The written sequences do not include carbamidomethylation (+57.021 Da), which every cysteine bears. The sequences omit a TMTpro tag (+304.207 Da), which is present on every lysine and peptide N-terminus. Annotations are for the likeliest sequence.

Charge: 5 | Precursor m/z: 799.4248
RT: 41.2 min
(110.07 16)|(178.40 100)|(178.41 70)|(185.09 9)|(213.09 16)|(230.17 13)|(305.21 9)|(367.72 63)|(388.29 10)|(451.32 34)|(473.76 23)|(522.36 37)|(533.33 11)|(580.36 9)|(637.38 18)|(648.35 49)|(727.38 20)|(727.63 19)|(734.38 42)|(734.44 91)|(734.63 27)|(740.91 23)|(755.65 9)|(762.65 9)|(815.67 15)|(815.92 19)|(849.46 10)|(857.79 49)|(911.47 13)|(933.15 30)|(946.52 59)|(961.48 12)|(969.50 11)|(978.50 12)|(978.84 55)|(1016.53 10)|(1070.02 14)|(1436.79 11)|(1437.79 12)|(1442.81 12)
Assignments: 451.32 y1 +K | 522.36 y2 +A | 637.38 y3 +D | 734.44 y4 +P | 367.72 y4^2 | 849.46 y5 +D | 946.52 y6 +P | 473.76 y6^2 | 533.33 b2 +ID | 648.35 b3 +D | 961.48 b6 +PTD | 740.91 b8^2 +SK | 911.47 b11^2 +PED | 1070.02 b13^2 +W[+15.9949]D | 857.79 b14^3 +K | 933.15 b16^3 +PE | 978.84 b17^3 +H | 1016.53 b18^3 +I | 185.09 internal DP-28 | 213.09 internal DP | 110.07 immonium H | 305.21 cleaved tag
Shortlist:
1. IDDPTDSKPEDW[+15.9949]DKPEHIPDPDAK	65%
2. none of these	35%

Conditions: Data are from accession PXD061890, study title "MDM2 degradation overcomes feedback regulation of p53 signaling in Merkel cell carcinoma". The sample was taken from Homo sapiens. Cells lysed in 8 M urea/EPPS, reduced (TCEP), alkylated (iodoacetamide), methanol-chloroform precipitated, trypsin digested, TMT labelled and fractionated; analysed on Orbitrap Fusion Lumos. Proteins were cut into peptides with trypsin. The instrument was Orbitrap Fusion Lumos, and the fragmentation method was HCD.